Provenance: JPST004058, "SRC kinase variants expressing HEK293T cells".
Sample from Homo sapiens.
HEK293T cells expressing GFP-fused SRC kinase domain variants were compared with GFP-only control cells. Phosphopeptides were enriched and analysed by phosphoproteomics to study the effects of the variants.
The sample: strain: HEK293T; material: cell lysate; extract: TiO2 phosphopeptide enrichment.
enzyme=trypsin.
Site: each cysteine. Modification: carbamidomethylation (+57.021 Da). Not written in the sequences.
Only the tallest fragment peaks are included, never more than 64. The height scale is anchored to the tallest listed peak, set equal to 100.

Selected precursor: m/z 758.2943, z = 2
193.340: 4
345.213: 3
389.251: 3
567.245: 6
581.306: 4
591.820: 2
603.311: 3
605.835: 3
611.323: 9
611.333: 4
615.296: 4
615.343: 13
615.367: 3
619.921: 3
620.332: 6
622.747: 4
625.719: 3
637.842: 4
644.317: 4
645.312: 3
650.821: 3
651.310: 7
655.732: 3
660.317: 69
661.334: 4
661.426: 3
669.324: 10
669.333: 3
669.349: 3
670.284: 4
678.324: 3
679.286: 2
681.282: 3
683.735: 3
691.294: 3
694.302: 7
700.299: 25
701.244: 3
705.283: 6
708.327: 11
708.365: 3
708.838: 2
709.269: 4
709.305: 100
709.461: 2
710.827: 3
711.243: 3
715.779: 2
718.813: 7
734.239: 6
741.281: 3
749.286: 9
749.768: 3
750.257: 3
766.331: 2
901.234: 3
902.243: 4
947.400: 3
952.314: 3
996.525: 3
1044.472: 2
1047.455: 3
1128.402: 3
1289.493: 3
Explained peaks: no assignments
Peptide: not identified
Precursor neutral mass: 1514.574 Da